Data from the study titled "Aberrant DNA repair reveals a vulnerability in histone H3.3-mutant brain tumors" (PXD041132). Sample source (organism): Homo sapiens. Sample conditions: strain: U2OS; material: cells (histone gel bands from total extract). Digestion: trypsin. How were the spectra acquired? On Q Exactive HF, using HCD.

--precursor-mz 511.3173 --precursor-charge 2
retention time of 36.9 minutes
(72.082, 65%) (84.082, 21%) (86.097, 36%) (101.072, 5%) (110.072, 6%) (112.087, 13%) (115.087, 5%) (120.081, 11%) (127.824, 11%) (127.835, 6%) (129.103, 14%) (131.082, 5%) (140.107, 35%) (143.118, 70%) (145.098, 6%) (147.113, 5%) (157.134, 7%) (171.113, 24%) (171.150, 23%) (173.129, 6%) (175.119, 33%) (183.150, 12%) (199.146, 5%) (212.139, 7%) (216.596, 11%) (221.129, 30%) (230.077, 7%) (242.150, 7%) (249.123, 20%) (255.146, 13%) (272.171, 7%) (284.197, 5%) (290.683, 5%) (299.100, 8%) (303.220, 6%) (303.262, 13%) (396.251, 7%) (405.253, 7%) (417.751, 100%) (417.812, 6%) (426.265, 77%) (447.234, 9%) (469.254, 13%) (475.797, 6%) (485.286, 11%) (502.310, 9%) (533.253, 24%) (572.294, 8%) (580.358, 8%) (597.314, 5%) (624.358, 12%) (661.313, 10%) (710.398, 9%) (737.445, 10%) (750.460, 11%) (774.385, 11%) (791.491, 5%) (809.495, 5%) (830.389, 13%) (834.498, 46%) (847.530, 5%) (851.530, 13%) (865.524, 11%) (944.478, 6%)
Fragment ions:
175.119 → y1
272.171 → y2
485.286 → y4
851.530 → y7
426.265 → y7++
475.797 → y8++
171.113 → b2
750.460 → b7
847.530 → b8
255.146 → y2-NH3
624.358 → y5-NH3
737.445 → y6-NH3
834.498 → y7-NH3
417.751 → y7-NH3++
143.118 → a2
502.310 → parent-H2O++
580.358 → PIRVN internal
72.082 → imm V
86.097 → imm L/I
112.087 → imm R-NH3
Best candidate: AVPIRVNPR (confidence 90%)
Calculated mass: 1020.6192 Da
Precursor mass error: +0.8 ppm
Share of listed intensity explained: 56%
Bonds covered: 5 of 8
Protein's organism: Homo sapiens
Measured neutral mass: 1020.620 Da
Residues whose order the peaks leave open: P3-R5, V6-N7